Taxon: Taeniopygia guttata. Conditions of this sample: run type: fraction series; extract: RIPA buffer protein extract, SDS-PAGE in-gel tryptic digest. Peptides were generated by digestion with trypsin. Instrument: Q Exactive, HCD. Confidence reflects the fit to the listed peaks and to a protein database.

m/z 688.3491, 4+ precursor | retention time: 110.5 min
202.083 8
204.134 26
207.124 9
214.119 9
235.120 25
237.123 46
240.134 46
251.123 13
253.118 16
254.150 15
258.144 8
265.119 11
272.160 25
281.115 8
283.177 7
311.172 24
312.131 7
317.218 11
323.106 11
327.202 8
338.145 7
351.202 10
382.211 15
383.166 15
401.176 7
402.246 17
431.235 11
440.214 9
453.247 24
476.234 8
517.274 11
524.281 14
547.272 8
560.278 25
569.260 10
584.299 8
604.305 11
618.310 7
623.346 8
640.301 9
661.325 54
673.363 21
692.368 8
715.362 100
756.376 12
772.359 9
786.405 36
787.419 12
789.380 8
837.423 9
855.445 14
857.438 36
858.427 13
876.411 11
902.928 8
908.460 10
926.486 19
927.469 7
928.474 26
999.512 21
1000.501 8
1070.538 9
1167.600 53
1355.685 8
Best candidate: LASMPAGGAVAVSAGGGSAAPAAAAAPAAAEEK - strong
Modified residues: none; Elemental formula: C116H192N34O41S; Calculated monoisotopic mass: 2749.3705 Da; Precursor neutral mass: 2749.367 Da; Order taken from the database: L1-S3, M4-A9, V12-A20, A30-K33
Peak labels:
202.083 8 int. GGS
204.134 26 unknown
207.124 9 unknown
214.119 9 int. AAA
235.120 25 unknown
237.123 46 unknown
240.134 46 int. AAP
251.123 13 unknown
253.118 16 unknown
254.150 15 b3-18
258.144 8 y2-18
265.119 11 unknown
272.160 25 b3
281.115 8 unknown
283.177 7 unknown
311.172 24 int. AAPA
312.131 7 unknown
317.218 11 unknown
323.106 11 unknown
327.202 8 unknown
338.145 7 unknown
351.202 10 unknown
382.211 15 int. PAAAA
383.166 15 unknown
401.176 7 unknown
402.246 17 unknown
431.235 11 unknown
440.214 9 int. PAAAE
453.247 24 int. PAGGAV
476.234 8 y4
517.274 11 unknown
524.281 14 unknown
547.272 8 y5
560.278 25 unknown
569.260 10 int. PAAAEE
584.299 8 y13(2+)
604.305 11 unknown
618.310 7 y6
623.346 8 unknown
640.301 9 unknown
661.325 54 unknown
673.363 21 unknown
692.368 8 unknown
715.362 100 y7
756.376 12 b9
772.359 9 unknown
786.405 36 y8
787.419 12 unknown
789.380 8 unknown
837.423 9 b10-18
855.445 14 b10
857.438 36 y9
858.427 13 unknown
876.411 11 unknown
902.928 8 unknown
908.460 10 b11-18
926.486 19 b11
927.469 7 unknown
928.474 26 y10
999.512 21 y11
1000.501 8 unknown
1070.538 9 y12
1167.600 53 y13
1355.685 8 unknown